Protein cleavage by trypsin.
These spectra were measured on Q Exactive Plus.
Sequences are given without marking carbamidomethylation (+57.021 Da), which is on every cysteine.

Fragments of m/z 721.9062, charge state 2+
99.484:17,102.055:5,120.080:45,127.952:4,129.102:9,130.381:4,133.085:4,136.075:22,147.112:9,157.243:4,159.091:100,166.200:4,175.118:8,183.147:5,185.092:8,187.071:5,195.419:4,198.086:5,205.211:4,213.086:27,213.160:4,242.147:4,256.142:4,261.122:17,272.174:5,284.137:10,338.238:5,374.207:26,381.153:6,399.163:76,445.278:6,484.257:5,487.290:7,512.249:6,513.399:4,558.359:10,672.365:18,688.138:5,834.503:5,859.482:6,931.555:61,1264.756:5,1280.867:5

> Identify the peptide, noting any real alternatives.
DPWIPYIINALK
Certainty: secure

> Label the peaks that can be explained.
129.102,y1-H2O
136.075,immonium Y
147.112,y1
159.091,immonium W
185.092,a2
213.086,b2
256.142,internal-PW-CO
261.122,internal-PY
284.137,internal-PW
374.207,internal-IPY
381.153,b3-H2O
399.163,b3
445.278,y4
487.290,internal-IPYI
512.249,b4
558.359,y5
672.365,internal-PYIINA
834.503,y7
931.555,y8